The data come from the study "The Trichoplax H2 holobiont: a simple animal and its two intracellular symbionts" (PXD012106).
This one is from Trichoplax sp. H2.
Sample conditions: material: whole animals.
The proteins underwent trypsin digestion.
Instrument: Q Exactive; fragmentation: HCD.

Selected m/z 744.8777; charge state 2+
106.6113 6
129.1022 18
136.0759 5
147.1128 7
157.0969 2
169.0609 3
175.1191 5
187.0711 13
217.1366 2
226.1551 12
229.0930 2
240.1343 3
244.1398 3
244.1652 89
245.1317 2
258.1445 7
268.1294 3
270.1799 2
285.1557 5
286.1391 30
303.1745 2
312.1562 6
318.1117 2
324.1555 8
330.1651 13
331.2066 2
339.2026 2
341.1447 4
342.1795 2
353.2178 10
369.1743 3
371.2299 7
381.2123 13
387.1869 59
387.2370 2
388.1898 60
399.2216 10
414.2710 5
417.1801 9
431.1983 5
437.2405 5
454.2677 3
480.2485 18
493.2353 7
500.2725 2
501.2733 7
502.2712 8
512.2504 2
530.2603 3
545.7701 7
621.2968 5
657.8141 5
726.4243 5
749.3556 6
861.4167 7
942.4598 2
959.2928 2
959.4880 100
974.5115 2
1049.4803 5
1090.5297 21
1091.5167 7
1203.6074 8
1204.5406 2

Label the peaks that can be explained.
mz,ion
175.1191,y1
493.2353,y5
621.2968,y6
749.3556,y7
959.4880,y9
480.2485,y9²⁺
1090.5297,y10
545.7701,y10²⁺
1203.6074,y11
187.0711,b2
286.1391,b3
399.2216,b4
530.2603,b5
244.1398,y2-H2O
942.4598,y9-NH3
169.0609,b2-H2O
268.1294,b3-H2O
381.2123,b4-H2O
512.2504,b5-H2O
258.1445,a3
371.2299,a4
502.2712,a5
270.1799,int. GVL
339.2026,int. PLQ

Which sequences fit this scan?
EGVLMPLQQGSSSR
Reliability: 99%

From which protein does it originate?
HP domain-containing protein (TRIADDRAFT_54421, B3RRZ6, Trichoplax adhaerens), residues 371 to 384.

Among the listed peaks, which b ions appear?
b2, b3, b4 and b5.

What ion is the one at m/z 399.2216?
m/z 399.2216 is labelled b4, which refers to the first 4 residues (EGVL), charge 1+.

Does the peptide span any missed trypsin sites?
Missed sites: 0.